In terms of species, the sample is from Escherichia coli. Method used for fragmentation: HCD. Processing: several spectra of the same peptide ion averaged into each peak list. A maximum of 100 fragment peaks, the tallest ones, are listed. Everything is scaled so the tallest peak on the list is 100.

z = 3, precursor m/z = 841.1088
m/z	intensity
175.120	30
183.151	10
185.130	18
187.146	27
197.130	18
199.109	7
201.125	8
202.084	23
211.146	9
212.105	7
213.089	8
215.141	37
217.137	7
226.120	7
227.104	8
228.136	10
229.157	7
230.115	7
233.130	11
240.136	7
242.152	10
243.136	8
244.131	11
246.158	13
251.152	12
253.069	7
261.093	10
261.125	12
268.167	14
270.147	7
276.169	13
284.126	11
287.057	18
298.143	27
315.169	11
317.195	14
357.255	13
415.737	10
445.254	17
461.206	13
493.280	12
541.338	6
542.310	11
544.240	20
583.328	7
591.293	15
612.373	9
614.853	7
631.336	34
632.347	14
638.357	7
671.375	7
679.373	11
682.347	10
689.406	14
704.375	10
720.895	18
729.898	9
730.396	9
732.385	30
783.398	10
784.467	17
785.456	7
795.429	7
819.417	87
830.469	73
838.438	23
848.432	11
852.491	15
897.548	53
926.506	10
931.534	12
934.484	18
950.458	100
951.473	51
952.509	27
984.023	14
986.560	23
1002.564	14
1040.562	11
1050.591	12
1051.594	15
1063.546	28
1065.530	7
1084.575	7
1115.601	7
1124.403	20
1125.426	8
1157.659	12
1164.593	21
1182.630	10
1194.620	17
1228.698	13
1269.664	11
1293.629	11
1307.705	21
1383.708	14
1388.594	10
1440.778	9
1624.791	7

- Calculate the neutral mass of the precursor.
  The expression (m/z − 1.00728) × 3 evaluates to 2520.305 Da.

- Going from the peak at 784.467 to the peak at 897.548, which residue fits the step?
  A residue mass of 113.084, that of leucine or isoleucine (L/I), matches the observed gap of 113.081.

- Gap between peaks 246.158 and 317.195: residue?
  With a residue mass of 71.037, alanine (A) matches the gap of 71.037.

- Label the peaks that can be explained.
  - 175.120: y1 +R
- 246.158: y2 +A
- 317.195: y3 +A
- 445.254: y4 +Q
- 631.336: y5 +W
- 732.385: y6 +T
- 819.417: y7 +S
- 950.458: y8 +M
- 1063.546: y9 +L
- 1164.593: y10 +T
- 1293.629: y11 +E
- 1624.791: y14 +PYA
- 215.141: b2 +LT
- 671.375: b7
- 784.467: b8 +L
- 897.548: b9 +L
- 1157.659: b11 +PY
- 1228.698: b12 +A
- 614.853: b12²⁺
- 679.373: b13²⁺ +E
- 729.898: b14²⁺ +T
- 197.130: b2-H2O
- 268.167: b3-H2O
- 1440.778: b14-H2O
- 720.895: b14-H2O²⁺
- 187.146: a2
- 226.120: internal TAA-H2O
- 244.131: internal TAA
- 315.169: internal GEK
- 461.206: internal PYAE
- 632.347: y5 M+1
- 730.396: b14²⁺ M+1
- 951.473: y8 M+1

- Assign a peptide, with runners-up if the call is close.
  LTAAGEKLLPYAETLMSTWQAAR, secure

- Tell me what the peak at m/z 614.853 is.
  What appears at m/z 614.853 is b12²⁺, namely the first 12 residues (LTAAGEKLLPYA), charge 2+.

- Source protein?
  HTH-type transcriptional regulator HdfR (hdfR, P0A8R9), residues 57 to 79.

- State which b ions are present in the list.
  b2, b7, b8, b9, b11, b12, b13 and b14.